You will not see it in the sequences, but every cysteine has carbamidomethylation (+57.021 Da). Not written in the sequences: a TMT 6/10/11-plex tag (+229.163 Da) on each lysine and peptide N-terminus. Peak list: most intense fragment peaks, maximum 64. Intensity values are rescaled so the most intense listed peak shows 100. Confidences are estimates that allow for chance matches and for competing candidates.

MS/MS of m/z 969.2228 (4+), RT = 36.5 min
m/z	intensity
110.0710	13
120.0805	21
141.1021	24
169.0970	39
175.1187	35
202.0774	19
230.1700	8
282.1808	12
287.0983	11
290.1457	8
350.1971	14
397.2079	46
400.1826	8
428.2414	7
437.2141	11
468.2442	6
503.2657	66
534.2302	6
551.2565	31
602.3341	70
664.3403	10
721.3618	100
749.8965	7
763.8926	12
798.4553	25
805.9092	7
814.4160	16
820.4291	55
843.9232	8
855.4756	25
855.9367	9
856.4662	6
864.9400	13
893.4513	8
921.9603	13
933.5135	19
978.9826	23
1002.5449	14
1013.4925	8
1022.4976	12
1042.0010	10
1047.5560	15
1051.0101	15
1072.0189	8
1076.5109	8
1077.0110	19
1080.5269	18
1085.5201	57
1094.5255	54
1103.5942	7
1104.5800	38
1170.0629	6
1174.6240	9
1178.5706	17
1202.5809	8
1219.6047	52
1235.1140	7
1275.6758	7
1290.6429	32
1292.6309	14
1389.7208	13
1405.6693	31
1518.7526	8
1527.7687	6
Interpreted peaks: 110.07: immonium H; 120.08: immonium F; 141.10: internal-PA-28; 169.10: internal-PA; 175.12: y1; 230.17: tag ion; 282.18: internal-PAL; 287.10: internal-N(deam)GN; 290.15: y2; 397.21: internal-PALD; 400.18: internal-N(deam)GNL; 437.21: y3; 468.24: internal-PALDA; 503.27: b3; 534.23: y4-17; 551.26: y4; 602.33: b4; 664.34: y5; 721.36: y6; 763.89: b13^2; 798.46: b6; 805.91: b14-17^2; 814.42: b14^2; 820.43: y7; 843.92: y16^2; 855.48: b7; 855.94: b15-18^2; 864.94: b15^2; 893.45: b16^2; 921.96: b17^2; 933.51: y8; 978.98: b18^2; 1002.54: b8; 1013.49: b19-18^2; 1022.50: b19^2; 1042.00: b20-18^2; 1047.56: y9; 1051.01: b20^2; 1085.52: b21-18^2; 1094.53: b21^2; 1103.59: b9; 1104.58: y10; 1170.06: b23-17^2; 1174.62: b10; 1178.57: b23^2; 1202.58: y11-17; 1219.60: y11; 1235.11: b24^2; 1275.68: b11; 1290.64: y12; 1292.63: b25^2; 1389.72: b12; 1405.67: y13; 1518.75: y14
Putative IDs: {"TGDVPVGFTATNHTTGGNSGSPALDAN(deam)GNLVGLNFDR": "confident, 99%"}
Mods: deamidation on N27
Chemical formula: C162[13C]4H258N47[15N]O59
Monoisotopic mass: 3872.8768 Da
Mass error: -3.8 ppm
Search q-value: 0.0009
Precursor neutral mass: 3872.862 Da

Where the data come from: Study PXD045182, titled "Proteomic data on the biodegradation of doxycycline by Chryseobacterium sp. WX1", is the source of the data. Sample species: Chryseobacterium sp. P567. Conditions of this sample: strain: WX1; material: cells; time: 24 h; medium: doxycycline degradation medium. The proteins were cleaved with trypsin. Which instrument and fragmentation? Orbitrap Exploris 480 and HCD.